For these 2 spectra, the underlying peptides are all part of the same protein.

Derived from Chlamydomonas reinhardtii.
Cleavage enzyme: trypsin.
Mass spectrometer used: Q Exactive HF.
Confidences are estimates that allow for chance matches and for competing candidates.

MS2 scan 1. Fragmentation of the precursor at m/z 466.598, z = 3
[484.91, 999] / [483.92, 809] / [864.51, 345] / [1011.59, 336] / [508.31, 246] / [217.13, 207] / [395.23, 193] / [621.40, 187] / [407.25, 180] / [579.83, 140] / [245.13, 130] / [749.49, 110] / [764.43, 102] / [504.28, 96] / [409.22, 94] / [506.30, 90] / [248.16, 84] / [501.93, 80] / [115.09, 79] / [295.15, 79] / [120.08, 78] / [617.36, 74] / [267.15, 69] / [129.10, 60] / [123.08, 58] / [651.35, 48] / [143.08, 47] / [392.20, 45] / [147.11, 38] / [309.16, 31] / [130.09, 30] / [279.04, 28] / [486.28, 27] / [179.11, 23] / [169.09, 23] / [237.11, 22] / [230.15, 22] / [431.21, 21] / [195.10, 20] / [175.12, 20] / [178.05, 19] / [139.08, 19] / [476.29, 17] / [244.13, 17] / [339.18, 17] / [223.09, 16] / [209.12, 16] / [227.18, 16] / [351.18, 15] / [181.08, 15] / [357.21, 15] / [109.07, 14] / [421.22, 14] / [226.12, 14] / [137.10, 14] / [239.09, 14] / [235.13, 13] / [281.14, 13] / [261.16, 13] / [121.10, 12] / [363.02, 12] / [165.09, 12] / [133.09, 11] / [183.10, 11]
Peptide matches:
1) AAPFFDKLLFTK (prob. 99%)
Ions assigned: y1 (147.11), y2 (248.16), y3 (395.23), y4 (508.31), y5 (621.40), y6 (749.49), y7 (864.51), y8 (1011.59), y8++ (506.30), y9++ (579.83), b2 (143.08), y1-H2O (129.10), y1-NH3 (130.09), y2-H2O (230.15), a2 (115.09), DKL internal (357.21), PFF internal (392.20), FDKL internal (504.28), imm F (120.08)

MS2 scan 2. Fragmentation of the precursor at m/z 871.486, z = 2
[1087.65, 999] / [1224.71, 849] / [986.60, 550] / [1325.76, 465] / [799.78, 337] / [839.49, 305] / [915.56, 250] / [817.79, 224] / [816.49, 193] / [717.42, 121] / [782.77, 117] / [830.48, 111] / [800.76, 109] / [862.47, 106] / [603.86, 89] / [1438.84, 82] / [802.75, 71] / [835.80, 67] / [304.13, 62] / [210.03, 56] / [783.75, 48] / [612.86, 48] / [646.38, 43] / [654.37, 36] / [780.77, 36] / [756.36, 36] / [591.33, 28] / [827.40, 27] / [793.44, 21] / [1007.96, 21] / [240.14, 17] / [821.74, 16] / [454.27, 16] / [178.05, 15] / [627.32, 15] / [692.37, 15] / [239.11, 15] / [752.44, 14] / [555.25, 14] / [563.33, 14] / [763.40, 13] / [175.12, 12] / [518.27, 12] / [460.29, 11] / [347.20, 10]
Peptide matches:
1) GVM[Oxidation]LTHTAVVASVITAR (prob. 99%)
Ions assigned: y1 (175.12), y3 (347.20), y4 (460.29), y6 (646.38), y7 (717.42), y8 (816.49), y9 (915.56), y10 (986.60), y11 (1087.65), y12 (1224.71), y12++ (612.86), y13 (1325.76), y14 (1438.84), y15++ (793.44), b3 (304.13), b5 (518.27), b7 (756.36), b8 (827.40), y12-H2O++ (603.86), y13-H2O++ (654.37), b3-CH4SO (240.14), b5-CH4SO (454.27), b6-CH4SO (591.33), b7-CH4SO (692.37), prec-CH4SO++ (839.49), prec-H2O++ (862.47), TH internal (239.11)

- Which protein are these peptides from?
  Long-chain-fatty-acid--CoA ligase (CHLRE_13g566650v5, A0A2K3CZB0).

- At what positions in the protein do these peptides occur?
  GVMLTHTAVVASVITAR (241-257), AAPFFDKLLFTK (369-380).

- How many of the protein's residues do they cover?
  29 of 686 residues covered (4%).